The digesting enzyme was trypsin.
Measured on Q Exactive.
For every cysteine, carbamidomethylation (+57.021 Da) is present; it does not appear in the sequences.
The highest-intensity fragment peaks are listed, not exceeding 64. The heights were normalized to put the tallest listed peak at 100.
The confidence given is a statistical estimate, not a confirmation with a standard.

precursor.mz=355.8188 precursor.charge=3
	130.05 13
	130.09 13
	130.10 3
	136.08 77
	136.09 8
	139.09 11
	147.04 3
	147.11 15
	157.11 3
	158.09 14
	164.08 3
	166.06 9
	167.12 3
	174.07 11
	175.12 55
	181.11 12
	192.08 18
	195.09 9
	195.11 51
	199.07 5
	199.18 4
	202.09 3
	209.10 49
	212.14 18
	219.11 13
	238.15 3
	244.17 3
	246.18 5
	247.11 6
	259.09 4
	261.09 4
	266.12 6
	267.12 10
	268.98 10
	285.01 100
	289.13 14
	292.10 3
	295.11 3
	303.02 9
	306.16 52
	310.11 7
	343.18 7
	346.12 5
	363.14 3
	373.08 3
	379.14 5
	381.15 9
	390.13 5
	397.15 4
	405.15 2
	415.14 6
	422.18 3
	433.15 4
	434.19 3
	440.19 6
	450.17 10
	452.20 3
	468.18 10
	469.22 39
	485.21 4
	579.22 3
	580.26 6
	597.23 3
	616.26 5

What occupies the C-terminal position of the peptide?
Arginine, R.

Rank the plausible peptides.
AHGDSEYMR
Reliability: confident, 99%

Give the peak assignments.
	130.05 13 ?
	130.09 13 ?
	130.10 3 ?
	136.08 77 immonium Y
	136.09 8 ?
	139.09 11 ?
	147.04 3 ?
	147.11 15 ?
	157.11 3 y1-H2O
	158.09 14 y1-NH3
	164.08 3 ?
	166.06 9 ?
	167.12 3 ?
	174.07 11 ?
	175.12 55 y1
	181.11 12 a2
	192.08 18 ?
	195.09 9 int. HG
	195.11 51 ?
	199.07 5 ?
	199.18 4 ?
	202.09 3 ?
	209.10 49 b2
	212.14 18 ?
	219.11 13 ?
	238.15 3 ?
	244.17 3 ?
	246.18 5 ?
	247.11 6 ?
	259.09 4 ?
	261.09 4 ?
	266.12 6 b3
	267.12 10 int. YM-CO
	268.98 10 ?
	285.01 100 ?
	289.13 14 y2-NH3
	292.10 3 ?
	295.11 3 int. YM
	303.02 9 ?
	306.16 52 y2
	310.11 7 int. HGD
	343.18 7 ?
	346.12 5 ?
	363.14 3 b4-H2O
	373.08 3 ?
	379.14 5 ?
	381.15 9 b4
	390.13 5 ?
	397.15 4 int. HGDS
	405.15 2 ?
	415.14 6 ?
	422.18 3 ?
	433.15 4 ?
	434.19 3 ?
	440.19 6 a5
	450.17 10 b5-H2O
	452.20 3 y3-NH3
	468.18 10 b5
	469.22 39 y3
	485.21 4 ?
	579.22 3 b6-H2O
	580.26 6 y4-H2O
	597.23 3 b6
	616.26 5 ?

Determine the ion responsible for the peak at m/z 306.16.
That's y2 at m/z 306.16, in other words the last 2 residues (MR), charge 1+.

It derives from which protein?
Complement C5 (C5, A0A9L0RMF3), residues 1393 to 1401.

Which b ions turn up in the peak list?
b2, b3, b4, b5 and b6.

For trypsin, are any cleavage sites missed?
There are none.